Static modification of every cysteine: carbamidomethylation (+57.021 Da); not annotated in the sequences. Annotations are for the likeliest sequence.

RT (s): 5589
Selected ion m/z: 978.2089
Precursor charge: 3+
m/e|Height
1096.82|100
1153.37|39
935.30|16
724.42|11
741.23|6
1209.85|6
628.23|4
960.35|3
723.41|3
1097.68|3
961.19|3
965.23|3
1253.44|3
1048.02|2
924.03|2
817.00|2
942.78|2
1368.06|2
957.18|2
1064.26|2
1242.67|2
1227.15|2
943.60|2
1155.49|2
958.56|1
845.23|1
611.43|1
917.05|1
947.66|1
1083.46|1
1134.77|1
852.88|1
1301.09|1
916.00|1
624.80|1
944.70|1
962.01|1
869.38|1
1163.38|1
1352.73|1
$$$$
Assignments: 1048.02 = y21^2+, 1096.82 = y22^2+, 1153.37 = y23^2+, 1209.85 = y24^2+, 1253.44 = y25^2+, 628.23 = b6, 741.23 = b7, 723.41 = b7-18, 724.42 = b7-17, 935.30 = b18^2+ or y19^2+
Matches:
- VVDNSIIPIIPSAHIQTAAYGIAEVAAAK - fairly high, 90%
PTMs: none
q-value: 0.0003
Precursor neutral mass: 2931.605 Da
Stretches of unproven order: V1-N4, I9-K29

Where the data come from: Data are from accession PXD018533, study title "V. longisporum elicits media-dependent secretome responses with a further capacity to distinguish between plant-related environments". Source organism: Verticillium longisporum. Recorded for this sample: strain: Vl43; material: culture supernatant (exoproteome); medium: simulated xylem medium; time: 4 days in test medium after 4 days pre-culture. Enzyme used for proteolysis: trypsin. Mass spectrometer: LTQ Orbitrap Velos. Fragmentation method: CID. MS2 resolution: low (0.5 m/z tolerance).